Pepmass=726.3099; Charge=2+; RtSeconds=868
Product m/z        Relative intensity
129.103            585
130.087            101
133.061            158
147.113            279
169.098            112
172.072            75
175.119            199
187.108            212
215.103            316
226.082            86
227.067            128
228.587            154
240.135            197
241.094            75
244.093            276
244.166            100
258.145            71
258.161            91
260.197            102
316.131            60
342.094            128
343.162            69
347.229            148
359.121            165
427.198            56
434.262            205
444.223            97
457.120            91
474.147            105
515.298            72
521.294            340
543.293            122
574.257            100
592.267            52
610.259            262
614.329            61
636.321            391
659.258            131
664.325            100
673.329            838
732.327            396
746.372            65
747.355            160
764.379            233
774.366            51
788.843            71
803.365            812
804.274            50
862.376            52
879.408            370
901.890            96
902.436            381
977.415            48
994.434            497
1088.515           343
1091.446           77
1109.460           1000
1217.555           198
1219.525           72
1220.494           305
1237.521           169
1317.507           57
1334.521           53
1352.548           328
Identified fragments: y_10 1109.460, y_1-H2O 129.103, y_9 994.434, y_6 636.321, y_8 879.408, y_5 521.294, y_12 1352.548, b_2 215.103, y_11-NH3 1220.494, y_1 147.113, internal-DQ 244.093, y_11-H2O^2 610.259, y_7 764.379, a_2 187.108, y_4 434.262, y_11 1237.521, internal-DQD 359.121, y_7-NH3 747.355, y_3 347.229, internal-DQDD 474.147, y_2 260.197, y_1-NH3 130.087, y_10-H2O 1091.446, b_3 343.162, y_7-H2O 746.372, y_8-NH3 862.376, y_9-NH3 977.415
Possible sequences: {"VDQDDDQDSSSLK": 0.99}
Elemental formula: C56H90N16O29
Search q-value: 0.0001
Order taken from the database: none

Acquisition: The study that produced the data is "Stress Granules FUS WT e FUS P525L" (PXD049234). The sample derives from Homo sapiens. Arsenite-induced stress granules enriched by mild lysis and differential centrifugation, immunoprecipitated via GFP-G3BP1 on magnetic beads; on-bead reduction, alkylation, digestion, desalting; LC-MS/MS on Orbitrap Exploris 480, positive ESI. Experimental condition: material: stress granule immunoprecipitate; genotype: FUS wild type; treatment: anti-GFP pull-down (GFP-G3BP1); stress: sodium arsenite 0.5 mM. The digest was prepared with trypsin. For these measurements the instrument was Orbitrap Exploris 480 and fragmentation was done by HCD.